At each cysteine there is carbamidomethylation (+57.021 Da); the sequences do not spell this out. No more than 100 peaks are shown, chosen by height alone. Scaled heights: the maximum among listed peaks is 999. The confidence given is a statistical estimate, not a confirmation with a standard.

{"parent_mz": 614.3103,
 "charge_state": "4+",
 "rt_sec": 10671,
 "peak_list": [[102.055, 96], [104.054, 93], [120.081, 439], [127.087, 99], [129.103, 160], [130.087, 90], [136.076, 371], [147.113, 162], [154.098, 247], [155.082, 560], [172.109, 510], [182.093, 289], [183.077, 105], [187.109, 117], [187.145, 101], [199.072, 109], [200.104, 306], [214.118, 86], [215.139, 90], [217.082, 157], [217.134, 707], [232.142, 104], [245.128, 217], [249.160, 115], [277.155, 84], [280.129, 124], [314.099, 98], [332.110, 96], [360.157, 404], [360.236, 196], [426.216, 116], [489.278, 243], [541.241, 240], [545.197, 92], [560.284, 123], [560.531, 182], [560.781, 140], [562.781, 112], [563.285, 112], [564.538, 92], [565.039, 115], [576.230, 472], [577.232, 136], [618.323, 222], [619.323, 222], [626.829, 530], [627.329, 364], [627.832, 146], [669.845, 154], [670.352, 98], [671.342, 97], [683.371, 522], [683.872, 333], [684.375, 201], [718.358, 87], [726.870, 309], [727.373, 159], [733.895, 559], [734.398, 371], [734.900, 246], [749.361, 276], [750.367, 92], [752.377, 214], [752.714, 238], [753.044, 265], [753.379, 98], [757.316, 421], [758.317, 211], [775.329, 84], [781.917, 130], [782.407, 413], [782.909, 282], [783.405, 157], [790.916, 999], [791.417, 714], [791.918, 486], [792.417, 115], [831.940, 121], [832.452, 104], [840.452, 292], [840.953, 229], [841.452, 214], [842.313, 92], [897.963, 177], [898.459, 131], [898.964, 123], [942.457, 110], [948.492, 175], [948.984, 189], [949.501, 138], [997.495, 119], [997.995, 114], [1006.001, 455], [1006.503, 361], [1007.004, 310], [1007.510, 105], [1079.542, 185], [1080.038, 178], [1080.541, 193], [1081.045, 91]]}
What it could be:
  QAPFDTDVNTLTRFVMEEGRK (prob. 0.99)
Molecular formula: C106H168N30O35S; Calculated mass: 2453.2009 Da; Error: +4.6 ppm; Intensity explained: 81%; Bonds covered: 15 of 20; Source protein: Fructose-1,6-bisphosphatase 1 (FBP1, P09467); Residues: 4-24; Neutral mass: 2453.212 Da; Order not fixed by the main ion series: Q1-A2, T12-V15, G19-R20
Peak assignments:
mz,ion
102.055,Imm-E
104.054,Imm-M
120.081,Imm-F
129.103,y1-H2O
130.087,y1-NH3
147.113,y1
172.109,a2
182.093,b2-H2O
183.077,b2-NH3
187.145,TL-CO internal
199.072,DT-H2O internal
200.104,b2
214.118,VN internal
215.139,TL internal
217.082,DT internal
217.134,PF-CO internal
245.128,PF internal
280.129,b3-NH3
314.099,DTD-H2O internal
332.110,DTD internal
360.157,PFD internal
360.236,y3
426.216,b4-H2O
489.278,y4
541.241,b5-H2O
564.538,y19(4+)
576.230,PFDTD internal
577.232,PFDTD internal+i
618.323,y5
626.829,y10(2+)
627.329,y10(2+)+i
627.832,y10(2+)+2i
683.371,y11(2+)
683.872,y11(2+)+i
684.375,y11(2+)+2i
733.895,y12(2+)
734.398,y12(2+)+i
734.900,y12(2+)+2i
749.361,y6
750.367,y6+i
752.377,y19(3+)
752.714,y19(3+)+i
753.044,y19(3+)+2i
753.379,y19(3+)+3i
757.316,b7-H2O
758.317,b7-H2O+i
775.329,b7
781.917,y13-H2O(2+)
782.407,y13-NH3(2+)
782.909,y13-NH3(2+)+i
783.405,y13-NH3(2+)+2i
790.916,y13(2+)
791.417,y13(2+)+i
791.918,y13(2+)+2i
792.417,y13(2+)+3i
831.940,y14-NH3(2+)
840.452,y14(2+)
840.953,y14(2+)+i
841.452,y14(2+)+2i
897.963,y15(2+)
898.459,y15(2+)+i
898.964,y15(2+)+2i
948.492,y16(2+)
997.495,y17-NH3(2+)
997.995,y17-NH3(2+)+i
1006.001,y17(2+)
1006.503,y17(2+)+i
1007.004,y17(2+)+2i
1007.510,y17(2+)+3i
1079.542,y18(2+)
1080.038,y18(2+)+i
1080.541,y18(2+)+2i
1081.045,y18(2+)+3i

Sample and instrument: The sample derives from Homo sapiens. Sample conditions: method: Q Exactive, LC-MS/MS. Precursor fragmentation: HCD.